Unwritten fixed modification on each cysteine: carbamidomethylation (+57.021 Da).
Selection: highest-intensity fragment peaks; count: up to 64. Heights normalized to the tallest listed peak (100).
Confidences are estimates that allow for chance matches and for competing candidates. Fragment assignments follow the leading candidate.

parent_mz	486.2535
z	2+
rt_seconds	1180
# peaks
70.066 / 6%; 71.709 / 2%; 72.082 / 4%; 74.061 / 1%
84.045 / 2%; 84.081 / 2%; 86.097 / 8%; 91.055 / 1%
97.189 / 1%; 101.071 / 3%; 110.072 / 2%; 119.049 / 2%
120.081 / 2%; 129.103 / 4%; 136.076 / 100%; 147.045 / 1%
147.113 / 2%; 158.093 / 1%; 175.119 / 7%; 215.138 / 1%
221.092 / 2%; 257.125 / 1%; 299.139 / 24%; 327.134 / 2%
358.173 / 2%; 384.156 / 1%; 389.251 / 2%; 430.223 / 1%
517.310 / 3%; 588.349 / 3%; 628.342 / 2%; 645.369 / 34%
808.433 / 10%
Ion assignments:
175.119	y_1+
389.251	y_3+
517.310	y_4+
588.349	y_5+
645.369	y_6+
808.433	y_7+
327.134	b_2+
384.156	b_3+
158.093	y_1-NH3+
628.342	y_6-NH3+
299.139	a_2+
215.138	internal TL
221.092	internal YG
257.125	internal GAQ
358.173	internal GAQT
74.061	imm T
84.045	imm Q-NH3
86.097	imm L/I
101.071	imm Q
136.076	imm Y
Leading candidate: YYGAQTLR
Estimated confidence: firm, 99%
Elemental formula: C44H66N12O13
Calculated monoisotopic mass: 970.4872 Da
Precursor mass error: +5.4 ppm
Matched intensity: 88%
Bonds covered: 6 of 7
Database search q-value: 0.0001
Observed mass: 970.492 Da
Stretches of unproven order: T6-L7

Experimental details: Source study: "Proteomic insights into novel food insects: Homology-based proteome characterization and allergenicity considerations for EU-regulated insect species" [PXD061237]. Six edible insect species were profiled by nanoflow LC-MS/MS to build homology-based protein databases and detect allergens. The design compares species rather than treatments. Enzyme used for proteolysis: trypsin. Instrument = Q Exactive HF.